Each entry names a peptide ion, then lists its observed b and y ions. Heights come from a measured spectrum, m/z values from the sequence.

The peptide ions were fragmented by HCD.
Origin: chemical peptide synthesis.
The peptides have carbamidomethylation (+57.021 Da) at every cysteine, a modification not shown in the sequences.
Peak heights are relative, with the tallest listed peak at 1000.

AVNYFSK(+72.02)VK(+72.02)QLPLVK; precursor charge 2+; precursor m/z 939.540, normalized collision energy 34
147.113:142 y1+
171.113:226 b2+
246.181:181 y2+
285.156:520 b3+
359.265:57 y3+
448.219:126 b4+
456.318:1000 y4+
569.402:219 y5+
595.287:50 b5+
598.884:10 y9++
682.320:20 b6+
697.461:122 y6+
882.436:34 b7+
897.577:323 y7+
981.504:35 b8+
996.645:263 y8+
1181.620:19 b9+
1196.761:133 y9+
1283.793:359 y10+
1309.679:10 b10+
1422.763:17 b11+
1430.862:200 y11+
1593.925:33 y12+
1707.968:11 y13+

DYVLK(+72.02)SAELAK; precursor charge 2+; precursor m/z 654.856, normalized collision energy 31
147.113:559 y1+
218.150:211 y2+
279.098:1000 b2+
331.234:127 y3+
378.166:411 b3+
409.735:62 y7++
460.277:71 y4+
466.277:169 y8++
515.811:30 y9++
531.314:123 y5+
546.285:40 b9++
618.346:557 y6+
691.366:35 b5+
778.398:20 b6+
818.462:493 y7+
931.546:678 y8+
978.478:6 b8+
1030.614:187 y9+
1162.599:10 b10+
1193.678:5 y10+

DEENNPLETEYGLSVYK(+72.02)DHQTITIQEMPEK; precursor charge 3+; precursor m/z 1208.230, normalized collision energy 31
147.113:180 y1+
245.077:510 b2+
276.155:21 y2+
373.208:778 y3+
374.119:284 b3+
488.162:277 b4+
504.249:382 y4+
602.205:592 b5+
633.291:167 y5+
659.340:47 y11++
699.258:141 b6+
761.350:230 y6+
812.342:161 b7+
874.434:133 y7+
885.441:205 y14++
941.385:122 b8+
966.972:242 y15++
975.482:142 y8+
1016.506:111 y16++
1042.432:84 b9+
1060.022:478 y17++
1088.566:57 y9+
1116.564:168 y18++
1145.075:473 y19++
1171.475:94 b10+
1189.613:172 y10+
1226.607:818 y20++
1291.128:219 y21++
1317.672:85 y11+
1341.652:1000 y22++
1391.560:36 b12+
1406.173:137 y23++
1454.731:195 y12+
1511.242:591 y25++
1568.263:40 y26++
1569.758:115 y13+
1625.285:17 y27++

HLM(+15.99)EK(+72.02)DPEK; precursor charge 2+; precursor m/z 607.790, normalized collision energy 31
147.113:385 y1+
251.150:673 b2+
276.155:117 y2+
364.176:32 b5++
373.208:1000 y3+
409.201:11 y6++
421.689:44 b6++
470.216:49 b7++
488.235:54 y4+
527.228:88 b4+
534.737:6 b8++
539.260:24 y8++
688.351:87 y5+
727.344:61 b5+
817.394:71 y6+
842.371:539 b6+
939.424:13 b7+
964.429:242 y7+
1068.467:73 b8+
1077.513:141 y8+

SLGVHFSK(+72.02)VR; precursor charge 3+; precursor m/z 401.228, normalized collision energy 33
175.119:283 y1+
201.123:79 b2+
258.145:34 b3+
274.187:36 y2+
423.235:504 y6++
472.769:15 y7++
474.303:70 y3+
501.280:64 y8++
557.822:21 y9++
561.336:579 y4+
708.404:1000 y5+
728.373:10 b7+
845.463:183 y6+

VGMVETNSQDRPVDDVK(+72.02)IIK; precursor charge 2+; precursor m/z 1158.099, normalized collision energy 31
147.113:616 y1+
260.197:1000 y2+
288.138:446 b3+
373.281:442 y3+
387.206:169 b4+
516.249:258 b5+
573.397:353 y4+
617.296:25 b6+
627.874:27 y10++
672.465:977 y5+
707.343:57 b13++
731.339:9 b7+
787.492:683 y6+
792.933:68 y13++
822.370:352 b15++
871.904:191 b16++
900.479:326 y15++
902.519:119 y7+
946.430:12 b9+
965.000:271 y16++
971.962:689 b17++
1028.504:473 b18++
1061.457:352 b10+
1080.054:203 y18++
1085.046:49 b19++
1098.641:167 y9+
1217.558:121 b11+
1254.742:245 y10+
1314.611:63 b12+
1413.679:175 b13+
1528.706:320 b14+
1584.859:61 y13+
1643.733:402 b15+
1698.902:89 y14+
1742.801:314 b16+
1928.992:21 y16+
1942.917:143 b17+

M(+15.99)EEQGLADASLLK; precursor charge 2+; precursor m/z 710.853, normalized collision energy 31
147.113:568 y1+
260.197:246 y2+
277.085:1000 b2+
373.281:205 y3+
406.128:638 b3+
460.313:226 y4+
508.293:91 y10++
531.350:415 y5+
534.186:117 b4+
591.208:44 b5+
646.377:356 y6+
704.292:94 b6+
717.414:754 y7+
775.329:28 b7+
830.498:425 y8+
887.520:780 y9+
890.356:38 b8+
1015.578:382 y10+
1144.621:420 y11+
1273.663:121 y12+

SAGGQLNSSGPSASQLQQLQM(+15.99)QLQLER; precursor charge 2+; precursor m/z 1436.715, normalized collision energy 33
159.076:123 b2+
175.119:956 y1+
304.162:586 y2+
401.178:340 b5+
417.246:997 y3+
514.262:248 b6+
545.304:1000 y4+
658.388:668 y5+
786.447:872 y6+
933.482:539 y7+
1061.541:756 y8+
1174.625:513 y9+
1302.683:559 y10+
1430.742:430 y11+
1543.826:307 y12+
1758.917:362 y14+

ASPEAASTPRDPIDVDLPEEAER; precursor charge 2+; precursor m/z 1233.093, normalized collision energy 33
175.119:403 y1+
375.199:129 y3+
456.209:48 b5+
504.241:93 y4+
730.337:152 y6+
843.421:1000 y7+
958.448:40 y8+
1041.011:67 y19++
1057.516:374 y9+
1083.506:377 b11+
1382.680:317 y12+
1408.670:348 b14+
1622.766:267 b16+
1735.850:57 b17+

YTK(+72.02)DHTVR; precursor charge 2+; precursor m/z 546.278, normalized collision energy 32
175.119:395 y1+
256.651:55 y4++
265.118:233 b2+
274.187:164 y2+
314.164:33 y5++
375.235:280 y3+
409.688:3 b6++
414.222:589 y6++
459.222:7 b7++
464.746:1000 y7++
512.294:763 y4+
580.261:67 b4+
627.321:767 y5+
717.320:47 b5+
818.368:43 b6+
827.437:936 y6+
917.436:37 b7+
928.485:422 y7+

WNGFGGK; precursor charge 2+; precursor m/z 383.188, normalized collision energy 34
147.113:351 y1+
204.134:372 y2+
261.156:1000 y3+
301.130:79 b2+
358.151:17 b3+
408.224:292 y4+
465.246:488 y5+
579.289:392 y6+

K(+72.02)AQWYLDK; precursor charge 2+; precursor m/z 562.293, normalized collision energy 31
147.113:1000 y1+
262.140:474 y2+
272.160:783 b2+
375.224:128 y3+
400.219:389 b3+
538.287:276 y4+
586.298:138 b4+
724.366:308 y5+
749.362:40 b5+
852.425:259 y6+
923.462:290 y7+

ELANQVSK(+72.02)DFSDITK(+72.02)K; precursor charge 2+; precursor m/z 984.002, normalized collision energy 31
147.113:1000 y1+
243.134:555 b2+
314.171:345 b3+
347.229:829 y2+
448.277:374 y3+
513.261:242 y8++
529.262:114 b9++
556.273:345 b5+
561.361:51 y4+
655.341:28 b6+
676.388:409 y5+
706.369:66 y11++
742.373:52 b7+
763.420:175 y6+
862.939:66 y14++
910.488:151 y7+
942.489:154 b8+
1025.515:344 y8+
1225.631:294 y9+
1291.616:133 b11+
1312.663:303 y10+
1411.731:296 y11+
1724.870:24 y14+